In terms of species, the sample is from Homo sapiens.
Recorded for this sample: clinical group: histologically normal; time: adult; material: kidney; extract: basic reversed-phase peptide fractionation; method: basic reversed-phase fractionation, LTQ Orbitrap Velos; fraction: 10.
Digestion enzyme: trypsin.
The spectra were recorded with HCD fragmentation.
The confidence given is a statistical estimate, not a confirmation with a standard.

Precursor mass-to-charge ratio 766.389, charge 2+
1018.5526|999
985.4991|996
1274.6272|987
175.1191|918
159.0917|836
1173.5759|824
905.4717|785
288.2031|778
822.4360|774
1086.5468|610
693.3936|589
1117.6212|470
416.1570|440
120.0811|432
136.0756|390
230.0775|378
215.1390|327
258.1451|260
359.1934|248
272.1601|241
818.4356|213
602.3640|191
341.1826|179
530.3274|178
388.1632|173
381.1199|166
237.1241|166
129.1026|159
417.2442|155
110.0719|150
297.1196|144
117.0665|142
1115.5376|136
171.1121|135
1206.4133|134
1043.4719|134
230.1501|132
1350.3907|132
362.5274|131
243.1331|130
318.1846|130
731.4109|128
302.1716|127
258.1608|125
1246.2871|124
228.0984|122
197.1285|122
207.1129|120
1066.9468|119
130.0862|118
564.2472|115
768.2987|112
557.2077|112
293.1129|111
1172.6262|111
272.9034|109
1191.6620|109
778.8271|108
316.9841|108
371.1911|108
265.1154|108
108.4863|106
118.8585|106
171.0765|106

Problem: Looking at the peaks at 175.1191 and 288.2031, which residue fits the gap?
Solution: Peak-to-peak difference 113.0840; matches leucine or isoleucine (L/I), residue mass 113.0841.

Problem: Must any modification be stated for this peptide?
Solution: Yes. Modification(s): deamidation on Q11.

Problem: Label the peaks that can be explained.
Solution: y1 175.1191, y2 288.2031, y3 417.2442, y4 530.3274, y5 693.3936, y6 822.4360, y7 985.4991, y8 1086.5468, y9 1173.5759, y10 1274.6272, b3 258.1451, b4 359.1934, b4-18 341.1826, a2 117.0665, a3 230.1501, internal-GI 171.1121, internal-IT-18 197.1285, internal-IT 215.1390, internal-LQ(deam) 243.1331, internal-GIT 272.1601, internal-YE 293.1129, internal-ITS 302.1716, Imm-Y 136.0756

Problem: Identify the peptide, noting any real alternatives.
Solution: SGITSTYEYLQ(deam)LR
P(correct): 0.99
Alternative assignments: none in contention

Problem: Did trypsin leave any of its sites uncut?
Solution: The peptide contains none.